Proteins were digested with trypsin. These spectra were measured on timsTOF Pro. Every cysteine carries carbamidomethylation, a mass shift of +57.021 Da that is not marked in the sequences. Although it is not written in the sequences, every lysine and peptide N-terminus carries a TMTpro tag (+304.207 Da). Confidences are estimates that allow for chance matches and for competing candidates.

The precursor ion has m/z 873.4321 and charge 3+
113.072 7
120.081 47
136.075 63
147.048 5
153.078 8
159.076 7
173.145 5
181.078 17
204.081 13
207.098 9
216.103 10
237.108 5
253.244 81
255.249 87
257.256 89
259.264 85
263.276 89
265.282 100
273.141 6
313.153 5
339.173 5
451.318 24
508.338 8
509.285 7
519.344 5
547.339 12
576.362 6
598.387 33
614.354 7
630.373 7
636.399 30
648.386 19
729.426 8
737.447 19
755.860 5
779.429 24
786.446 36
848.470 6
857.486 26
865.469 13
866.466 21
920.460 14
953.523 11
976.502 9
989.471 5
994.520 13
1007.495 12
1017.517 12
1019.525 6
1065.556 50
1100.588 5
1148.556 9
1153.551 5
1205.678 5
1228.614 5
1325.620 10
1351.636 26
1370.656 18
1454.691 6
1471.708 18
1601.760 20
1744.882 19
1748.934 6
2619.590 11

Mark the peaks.
120.081 is imm(F); 136.075 is imm(Y); 451.318 is y1; 519.344 is a2; 547.339 is b2; 598.387 is y2; 630.373 is b3-H2O; 648.386 is b3; 729.426 is y3; 779.429 is b4; 786.446 is y4; 857.486 is y5; 866.466 is b5; 976.502 is b6-H2O; 994.520 is b6; 1017.517 is y6; 1065.556 is b7; 1148.556 is y7; 1228.614 is b8; 1601.760 is b11

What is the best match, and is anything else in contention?
#1 EITMSQAYQNMCAGMFK, very high

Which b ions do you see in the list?
b2, b3, b4, b5, b6, b7, b8 and b11.

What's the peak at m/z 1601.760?
m/z 1601.760: b11, the first 11 residues (EITMSQAYQNM), charge 1+.